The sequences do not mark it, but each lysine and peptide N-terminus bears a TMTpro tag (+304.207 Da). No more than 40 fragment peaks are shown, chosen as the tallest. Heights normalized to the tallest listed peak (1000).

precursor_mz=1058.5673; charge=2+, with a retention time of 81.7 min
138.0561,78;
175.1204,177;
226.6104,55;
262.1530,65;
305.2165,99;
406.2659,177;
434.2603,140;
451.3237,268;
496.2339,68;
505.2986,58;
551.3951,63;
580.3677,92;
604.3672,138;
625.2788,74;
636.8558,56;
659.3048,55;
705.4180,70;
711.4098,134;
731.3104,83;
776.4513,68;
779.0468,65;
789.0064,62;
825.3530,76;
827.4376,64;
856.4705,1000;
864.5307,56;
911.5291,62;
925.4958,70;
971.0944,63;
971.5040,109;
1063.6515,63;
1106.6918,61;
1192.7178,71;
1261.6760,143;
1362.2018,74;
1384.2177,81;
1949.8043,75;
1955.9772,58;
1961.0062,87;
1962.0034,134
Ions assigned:
  451.3237 y1 +K
  580.3677 y2 +E
  711.4098 y3 +M
  911.5291 y5 +SL
  434.2603 b1 +E
  505.2986 b2 +A
  604.3672 b3 +V
  705.4180 b4 +T
  406.2659 a1
  305.2165 cleaved tag
Leading candidate: EAVTEENQSLMEK (prob. 99%)
Modifications: only the fixed ones; Backbone bonds with an ion: 8 of 12; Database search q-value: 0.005; Protein: Dystonin (Dst, Q91ZU6); Neutral mass: 2115.120 Da; Order taken from the database: E5-Q8, S9-L10

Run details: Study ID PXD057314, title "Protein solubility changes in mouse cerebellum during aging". The sample originates from Mus musculus. The study examines how protein solubility in mouse cerebellum changes with age, profiling soluble and insoluble (insolubilome) tissue fractions. Samples were pooled in one 18-plex TMT set, and each run is one basic pH reverse phase fraction of that pooled mix. Proteins were digested with trypsin. Acquired on Orbitrap Exploris 480 with HCD.